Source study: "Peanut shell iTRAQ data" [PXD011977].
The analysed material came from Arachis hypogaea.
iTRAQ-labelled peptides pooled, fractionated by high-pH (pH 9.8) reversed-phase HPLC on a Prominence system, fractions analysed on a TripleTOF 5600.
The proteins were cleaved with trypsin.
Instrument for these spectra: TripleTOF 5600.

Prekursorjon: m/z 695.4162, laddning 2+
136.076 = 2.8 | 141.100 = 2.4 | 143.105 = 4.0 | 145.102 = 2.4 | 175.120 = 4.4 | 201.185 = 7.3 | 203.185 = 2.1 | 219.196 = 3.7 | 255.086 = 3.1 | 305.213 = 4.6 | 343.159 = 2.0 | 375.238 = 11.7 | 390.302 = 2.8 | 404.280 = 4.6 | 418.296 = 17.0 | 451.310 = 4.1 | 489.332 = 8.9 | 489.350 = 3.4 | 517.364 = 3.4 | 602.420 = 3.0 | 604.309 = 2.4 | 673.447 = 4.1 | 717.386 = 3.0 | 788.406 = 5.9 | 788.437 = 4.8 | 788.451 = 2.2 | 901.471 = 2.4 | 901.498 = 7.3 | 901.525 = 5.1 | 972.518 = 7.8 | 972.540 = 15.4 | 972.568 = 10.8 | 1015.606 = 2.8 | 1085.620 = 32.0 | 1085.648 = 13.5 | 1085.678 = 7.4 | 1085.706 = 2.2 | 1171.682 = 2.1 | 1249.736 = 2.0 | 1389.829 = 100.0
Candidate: (+304.21)-LAIAINDLSR
Estimated probability: 0.99
Modified residues: an iTRAQ 8-plex tag on the N-terminus
Molecular formula: C54[13C]7H108N17[15N]O18
Calculated monoisotopic mass: 1388.8294 Da
Precursor error: -8.3 ppm
Matched intensity: 59%
Protein: Uncharacterized protein (Ahy_B03g064011, A0A444ZYG1)
Position in protein: 219-228
Neutral mass: 1388.818 Da
Order not fixed by the main ion series: N6-D7, L8-S9
Fragment ions:
136.076 = 2.8 <unknown> | 141.100 = 2.4 <unknown> | 143.105 = 4.0 <unknown> | 145.102 = 2.4 <unknown> | 175.120 = 4.4 <y1> | 201.185 = 7.3 <unknown> | 203.185 = 2.1 <unknown> | 219.196 = 3.7 <unknown> | 255.086 = 3.1 <unknown> | 305.213 = 4.6 <intact tag> | 343.159 = 2.0 <internal IND> | 375.238 = 11.7 <y3> | 390.302 = 2.8 <a1> | 404.280 = 4.6 <unknown> | 418.296 = 17.0 <b1> | 451.310 = 4.1 <unknown> | 489.332 = 8.9 <b2> | 489.350 = 3.4 <unknown> | 517.364 = 3.4 <unknown> | 602.420 = 3.0 <b3> | 604.309 = 2.4 <y5> | 673.447 = 4.1 <b4> | 717.386 = 3.0 <y6> | 788.406 = 5.9 <unknown> | 788.437 = 4.8 <y7> | 788.451 = 2.2 <unknown> | 901.471 = 2.4 <unknown> | 901.498 = 7.3 <y8> | 901.525 = 5.1 <unknown> | 972.518 = 7.8 <unknown> | 972.540 = 15.4 <y9> | 972.568 = 10.8 <unknown> | 1015.606 = 2.8 <b7> | 1085.620 = 32.0 <unknown> | 1085.648 = 13.5 <unknown> | 1085.678 = 7.4 <unknown> | 1085.706 = 2.2 <unknown> | 1171.682 = 2.1 <unknown> | 1249.736 = 2.0 <unknown> | 1389.829 = 100.0 <precursor>